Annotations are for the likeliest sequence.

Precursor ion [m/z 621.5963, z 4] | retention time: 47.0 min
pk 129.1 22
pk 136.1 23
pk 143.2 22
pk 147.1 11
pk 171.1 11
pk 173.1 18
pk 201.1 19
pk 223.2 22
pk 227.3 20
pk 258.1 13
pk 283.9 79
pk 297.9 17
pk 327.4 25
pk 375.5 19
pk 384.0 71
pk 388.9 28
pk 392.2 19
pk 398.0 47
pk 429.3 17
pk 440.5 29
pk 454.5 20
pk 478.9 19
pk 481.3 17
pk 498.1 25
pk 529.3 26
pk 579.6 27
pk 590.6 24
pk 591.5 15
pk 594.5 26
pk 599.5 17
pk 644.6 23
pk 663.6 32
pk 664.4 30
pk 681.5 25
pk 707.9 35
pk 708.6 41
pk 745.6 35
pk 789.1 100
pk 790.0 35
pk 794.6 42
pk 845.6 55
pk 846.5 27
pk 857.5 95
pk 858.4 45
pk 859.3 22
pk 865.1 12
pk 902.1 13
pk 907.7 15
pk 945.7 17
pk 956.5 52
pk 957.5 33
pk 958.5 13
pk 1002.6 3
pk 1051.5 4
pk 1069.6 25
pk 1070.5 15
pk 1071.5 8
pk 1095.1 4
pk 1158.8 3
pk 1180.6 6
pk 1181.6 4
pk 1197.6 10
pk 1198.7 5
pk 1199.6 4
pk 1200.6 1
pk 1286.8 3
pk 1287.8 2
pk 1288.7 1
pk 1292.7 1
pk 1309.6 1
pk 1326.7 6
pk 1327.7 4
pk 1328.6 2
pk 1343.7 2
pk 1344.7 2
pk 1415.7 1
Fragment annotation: 147.1 y(1), 392.2 y(4), 529.3 y(5), 857.5 y(8), 429.3 y(8)++, 956.5 y(9), 478.9 y(9)++, 1069.6 y(10), 1197.6 y(11), 599.5 y(11)++, 1326.7 y(12), 745.6 y(13)++, 789.1 y(14)++, 845.6 y(15)++, 902.1 y(16)++, 945.7 y(17)++, 143.2 b(2)++, 481.3 b(4), 594.5 b(5), 297.9 b(5)++, 681.5 b(6), 794.6 b(7), 398.0 b(7)++, 907.7 b(8), 454.5 b(8)++, 498.1 b(9)++, 579.6 b(10)++, 1286.8 b(11), 707.9 b(12)++, 1180.6 y(11)-NH3, 590.6 y(11)-H2O++, 129.1 a(1) or y(1)-H2O, 663.6 y(12)++ or b(6)-H2O, 136.1 Y immonium, 858.4 y(8) isotope, 957.5 y(9) isotope, 1070.5 y(10) isotope, 1181.6 y(11)-NH3 isotope, 1198.7 y(11) isotope, 1287.8 b(11) isotope, 1327.7 y(12) isotope
Best candidate: RKPVLSLLSYEQLVAQEHGTSK (high, 99%)
Explained intensity: 63%
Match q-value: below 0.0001
From protein: Pleckstrin homology domain-containing family G member 3 (Plekhg3, Q4VAC9)
Residues: 1100-1121
Organism: Mus musculus

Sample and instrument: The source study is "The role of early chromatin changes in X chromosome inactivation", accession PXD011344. Species sampled: Mus musculus. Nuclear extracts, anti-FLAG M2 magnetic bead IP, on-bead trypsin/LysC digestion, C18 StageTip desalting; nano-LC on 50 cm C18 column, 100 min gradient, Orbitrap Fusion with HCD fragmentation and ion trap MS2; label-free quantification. Recorded for this sample: strain: TX1072 female embryonic stem cell line or derived clone; material: embryonic stem cell nuclear extract; extract: anti-FLAG immunoprecipitation, on-bead digest. Protein digestion was performed with trypsin. The spectra come from Orbitrap Fusion, and fragmentation was by HCD. Low-resolution MS/MS; allow 0.5 m/z on fragment masses.